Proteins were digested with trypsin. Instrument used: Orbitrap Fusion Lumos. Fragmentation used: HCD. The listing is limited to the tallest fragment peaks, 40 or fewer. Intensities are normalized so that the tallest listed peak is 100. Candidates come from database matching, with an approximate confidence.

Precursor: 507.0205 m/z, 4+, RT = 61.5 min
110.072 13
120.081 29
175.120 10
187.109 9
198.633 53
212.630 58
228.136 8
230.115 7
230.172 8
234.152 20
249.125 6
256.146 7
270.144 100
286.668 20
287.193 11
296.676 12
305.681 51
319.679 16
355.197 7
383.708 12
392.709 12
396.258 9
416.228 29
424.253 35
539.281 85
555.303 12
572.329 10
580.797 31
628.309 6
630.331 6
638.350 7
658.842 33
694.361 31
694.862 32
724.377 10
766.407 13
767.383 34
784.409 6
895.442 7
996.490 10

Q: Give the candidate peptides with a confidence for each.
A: [TMT6plex]-GHDVAGVFTQPDRPSGR (prob. 99%)

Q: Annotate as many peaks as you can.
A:
110.07	Imm-H
120.08	Imm-F
175.12	y1
212.63	b2++
228.14	int(VAG)
230.12	int(TQ)
230.17	whole tag
249.13	int(FT)
270.14	b3++
286.67	y5++
287.19	b1
319.68	b4++
355.20	b5++
383.71	b6++
392.71	y7++
396.26	a2
416.23	y4
424.25	b2
539.28	b3
555.30	y5-NH3
572.33	y5
580.80	y10++
630.33	y11++
638.35	b4
658.84	y12++
694.36	y13++
694.86	y13++ 13C
766.41	b6
767.38	y7-NH3
784.41	y7
895.44	y8-NH3
996.49	y9-NH3